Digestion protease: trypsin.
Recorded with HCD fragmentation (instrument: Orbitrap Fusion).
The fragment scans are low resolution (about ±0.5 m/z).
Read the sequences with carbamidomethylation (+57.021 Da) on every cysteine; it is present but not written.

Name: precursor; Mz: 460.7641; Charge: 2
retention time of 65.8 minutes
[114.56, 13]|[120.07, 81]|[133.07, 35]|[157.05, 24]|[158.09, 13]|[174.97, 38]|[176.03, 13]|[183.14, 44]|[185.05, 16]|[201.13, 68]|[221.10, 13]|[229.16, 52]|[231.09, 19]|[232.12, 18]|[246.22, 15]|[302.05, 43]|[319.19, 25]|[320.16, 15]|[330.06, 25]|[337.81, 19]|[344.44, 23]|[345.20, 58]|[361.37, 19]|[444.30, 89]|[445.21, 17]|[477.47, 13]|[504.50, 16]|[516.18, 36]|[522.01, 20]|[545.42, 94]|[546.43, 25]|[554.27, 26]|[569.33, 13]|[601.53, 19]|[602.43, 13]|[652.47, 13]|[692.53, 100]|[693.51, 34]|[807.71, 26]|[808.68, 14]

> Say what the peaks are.
174.97 [y1], 345.20 [y3], 444.30 [y4], 545.42 [y5], 692.53 [y6], 807.71 [y7], 229.16 [b2], 477.47 [b4], 157.05 [y1-H2O], 201.13 [a2], 120.07 [imm F], 445.21 [y4 isotope], 546.43 [y5 isotope], 693.51 [y6 isotope], 808.68 [y7 isotope]

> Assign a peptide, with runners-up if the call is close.
LDFTVIGR, 0.99

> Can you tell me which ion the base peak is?
m/z 692.53 is assigned as y6, that is, the last 6 residues (FTVIGR), charge 1+.

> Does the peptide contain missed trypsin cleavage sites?
No site was missed.

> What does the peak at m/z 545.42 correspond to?
For m/z 545.42, the assignment is y5: the last 5 residues (TVIGR), charge 1+.

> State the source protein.
Adenylate/guanylate cyclase domain-containing protein (BK022_22745, A0A1S1P100), residues 352 to 359; number of other genes with the same peptide: 3.